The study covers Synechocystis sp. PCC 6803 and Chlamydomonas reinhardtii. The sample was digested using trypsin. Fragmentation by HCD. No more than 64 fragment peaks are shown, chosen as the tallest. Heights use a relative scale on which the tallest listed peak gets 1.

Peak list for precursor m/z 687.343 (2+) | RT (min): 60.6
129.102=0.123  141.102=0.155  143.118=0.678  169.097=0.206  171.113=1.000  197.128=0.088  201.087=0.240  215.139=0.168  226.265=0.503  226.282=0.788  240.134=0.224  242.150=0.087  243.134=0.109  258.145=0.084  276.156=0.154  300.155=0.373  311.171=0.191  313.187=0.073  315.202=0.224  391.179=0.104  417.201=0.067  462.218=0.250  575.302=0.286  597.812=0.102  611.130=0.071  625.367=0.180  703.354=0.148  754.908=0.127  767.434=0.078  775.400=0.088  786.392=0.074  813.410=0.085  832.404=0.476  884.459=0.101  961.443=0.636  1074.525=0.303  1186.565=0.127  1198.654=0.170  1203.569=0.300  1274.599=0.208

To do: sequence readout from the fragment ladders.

The precursor sits at m/z 687.343 with charge 2+, so the neutral mass is 1372.671 Da.

With water plus a proton (19.018) as the starting point, the y ladder from the C-terminus reads:
y2 276.156: +257.138 = a gap consistent with E + K, or R + T
y3 391.179: +115.023 = D
y4 462.218: +71.039 = A
y5 575.302: +113.084 = L/I
y6 703.354: +128.052 = Q
y7 832.404: +129.050 = E
y8 961.443: +129.039 = E
y9 1074.525: +113.082 = L/I
y10 1203.569: +129.044 = E
y11 1274.599: +71.030 = A
Gap between the last y ion and the whole peptide (MH+): 99.08 = V

Series: b; read from: N-terminus; start: a proton (1.007):
b2 171.113: +170.106 = a gap consistent with A + V, or G + L/I
b3 300.155: +129.042 = E

The steps fix VAELEEQLAD<257.138>, where a mass stands for residues that they leave open. Any L could be I.

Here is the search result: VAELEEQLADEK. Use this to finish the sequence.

Gap 257.138 -> EK (257.138)
Calculated mass 1372.672 Da; observed 1372.671 Da.

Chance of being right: 0.99
Labelled peaks:
  129.102 y1-H2O
  143.118 a2
  171.113 b2
  201.087 internal AE
  215.139 internal EL-CO
  242.150 internal QL
  243.134 internal EL
  258.145 y2-H2O
  276.156 y2
  300.155 b3
  313.187 internal QLA
  391.179 y3
  462.218 y4
  575.302 y5
  703.354 y6
  832.404 y7
  961.443 y8
  1074.525 y9
  1203.569 y10
  1274.599 y11